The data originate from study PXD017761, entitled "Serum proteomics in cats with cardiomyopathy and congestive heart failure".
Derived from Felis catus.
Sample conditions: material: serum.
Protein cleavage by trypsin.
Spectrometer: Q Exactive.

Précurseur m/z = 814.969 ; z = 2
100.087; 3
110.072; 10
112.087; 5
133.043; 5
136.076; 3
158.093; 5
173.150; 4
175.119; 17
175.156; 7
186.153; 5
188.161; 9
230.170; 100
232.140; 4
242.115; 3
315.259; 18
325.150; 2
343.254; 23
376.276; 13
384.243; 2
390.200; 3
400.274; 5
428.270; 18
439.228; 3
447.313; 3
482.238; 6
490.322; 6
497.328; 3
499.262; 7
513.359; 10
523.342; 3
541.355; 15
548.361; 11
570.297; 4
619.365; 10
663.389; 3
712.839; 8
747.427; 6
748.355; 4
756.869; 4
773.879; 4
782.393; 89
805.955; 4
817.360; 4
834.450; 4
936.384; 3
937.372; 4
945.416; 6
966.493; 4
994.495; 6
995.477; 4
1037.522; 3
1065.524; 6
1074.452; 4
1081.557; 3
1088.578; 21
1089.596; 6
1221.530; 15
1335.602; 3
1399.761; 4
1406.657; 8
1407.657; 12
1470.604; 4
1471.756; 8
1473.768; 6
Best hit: (+229.16)-PTLPAGAEDTAK(+229.16) - near certain, 99%
Modifications: a TMT 6/10/11-plex tag on the N-terminus and a TMT 6/10/11-plex tag on K12 | Molecular formula: C66[13C]8H123N15[15N]2O23 | Theoretical neutral mass: 1627.9187 Da | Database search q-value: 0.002 | Taxon: Felis catus | Observed mass: 1627.923 Da | Order taken from the database: P1-T2, P4-E8
Explained peaks: {"y1": 376.276, "y2": 447.313, "y3": 548.361, "y4": 663.389, "y9": 1088.578, "b2": 428.270, "b3": 541.355, "b3-H2O": 523.342, "a2": 400.274, "a3": 513.359, "precursor-H2O 2+": 805.955, "whole tag": 230.170}